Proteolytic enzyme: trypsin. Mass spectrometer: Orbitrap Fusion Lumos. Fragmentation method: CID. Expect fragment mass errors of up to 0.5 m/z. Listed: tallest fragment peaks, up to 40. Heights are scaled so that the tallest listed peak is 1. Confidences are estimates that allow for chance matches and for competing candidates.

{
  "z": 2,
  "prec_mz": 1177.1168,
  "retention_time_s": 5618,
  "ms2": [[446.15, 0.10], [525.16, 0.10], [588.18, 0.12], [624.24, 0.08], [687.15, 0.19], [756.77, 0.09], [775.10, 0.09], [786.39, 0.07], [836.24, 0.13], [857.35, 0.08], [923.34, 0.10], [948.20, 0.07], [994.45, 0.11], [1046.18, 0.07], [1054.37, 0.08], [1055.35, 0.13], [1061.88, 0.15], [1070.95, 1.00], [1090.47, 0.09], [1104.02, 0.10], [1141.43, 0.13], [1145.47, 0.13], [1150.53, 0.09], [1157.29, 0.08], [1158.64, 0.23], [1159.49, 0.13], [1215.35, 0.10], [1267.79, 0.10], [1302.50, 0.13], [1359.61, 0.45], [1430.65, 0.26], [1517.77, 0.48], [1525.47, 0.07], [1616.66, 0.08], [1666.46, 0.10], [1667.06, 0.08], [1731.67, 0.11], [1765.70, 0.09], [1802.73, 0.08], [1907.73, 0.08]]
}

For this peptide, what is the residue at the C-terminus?
K (lysine).

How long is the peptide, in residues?
It has 23 residues.

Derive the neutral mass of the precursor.
The m/z less the proton mass (1.00728), all multiplied by 2, is 2352.219 Da.

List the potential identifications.
1) VLPIQADVSAGSDNEAVVENVVK: confident, 99%

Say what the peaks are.
1070.95  y21 2+
1517.77  y15
1359.61  y13
1430.65  y14
687.15  y6
1061.88  y21-H2O 2+
1302.50  y12
836.24  b8
588.18  y5
1731.67  y17
994.45  b10
1666.46  b17
923.34  b9
1215.35  y11
1765.70  b18
1616.66  y16
857.35  y8
1802.73  y18
786.39  y7

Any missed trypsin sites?
No, none.

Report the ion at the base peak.
At m/z 1070.95: y21 2+, corresponding to the last 21 residues (PIQADVSAGSDNEAVVENVVK), charge 2+.

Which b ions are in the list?
b8, b9, b10, b17 and b18.

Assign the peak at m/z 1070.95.
The peak at m/z 1070.95 belongs to y21 2+, i.e. the last 21 residues (PIQADVSAGSDNEAVVENVVK), charge 2+.